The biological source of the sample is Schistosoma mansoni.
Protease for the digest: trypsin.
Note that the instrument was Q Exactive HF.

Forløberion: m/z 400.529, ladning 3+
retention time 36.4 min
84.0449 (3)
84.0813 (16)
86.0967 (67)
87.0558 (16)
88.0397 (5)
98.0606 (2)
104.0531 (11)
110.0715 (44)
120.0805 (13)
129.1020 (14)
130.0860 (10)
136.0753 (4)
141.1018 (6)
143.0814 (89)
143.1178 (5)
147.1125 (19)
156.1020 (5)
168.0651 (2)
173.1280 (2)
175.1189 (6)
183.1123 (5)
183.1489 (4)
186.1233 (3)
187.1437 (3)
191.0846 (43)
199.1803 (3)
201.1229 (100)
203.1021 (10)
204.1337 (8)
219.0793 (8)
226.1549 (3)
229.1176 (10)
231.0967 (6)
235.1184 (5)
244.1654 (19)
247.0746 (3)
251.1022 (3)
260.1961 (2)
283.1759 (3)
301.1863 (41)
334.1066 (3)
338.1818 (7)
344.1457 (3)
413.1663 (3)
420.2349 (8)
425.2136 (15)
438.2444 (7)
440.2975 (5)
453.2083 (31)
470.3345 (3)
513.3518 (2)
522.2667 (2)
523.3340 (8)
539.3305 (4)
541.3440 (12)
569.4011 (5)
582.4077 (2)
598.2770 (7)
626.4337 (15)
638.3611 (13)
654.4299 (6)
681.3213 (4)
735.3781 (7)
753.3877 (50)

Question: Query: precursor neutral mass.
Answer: 1198.565 Da, from (m/z − 1.00728) × 3.

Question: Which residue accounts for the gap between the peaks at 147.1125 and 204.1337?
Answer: The interval measures 57.0212 and matches glycine (G), residue mass 57.0215.

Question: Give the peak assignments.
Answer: 84.0813 K-NH3 immonium | 86.0967 L/I immonium | 88.0397 D immonium | 104.0531 M immonium | 110.0715 H immonium | 129.1020 y1-H2O+ | 130.0860 y1-NH3+ | 147.1125 y1+ | 186.1233 y2-H2O+ | 191.0846 a2+ | 204.1337 y2+ | 219.0793 b2+ | 283.1759 y3-H2O+ | 301.1863 y3+ | 334.1066 b3+ | 338.1818 SLH internal | 344.1457 DID internal | 420.2349 y4-H2O+ | 438.2444 y4+ | 453.2083 DSLH internal | 638.3611 y6+ | 735.3781 y7-H2O+ | 753.3877 y7+

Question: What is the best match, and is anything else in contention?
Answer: SMDIDSLHPGK - very strong

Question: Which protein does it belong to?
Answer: Hexokinase (Q26609), residues 269 to 279.

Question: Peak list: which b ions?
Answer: b2 and b3.

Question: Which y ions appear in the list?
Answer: y1, y2, y3, y4, y6 and y7.

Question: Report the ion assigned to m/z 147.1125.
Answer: The peak at m/z 147.1125 comes from y1+, that is, the last residue (K), charge 1+.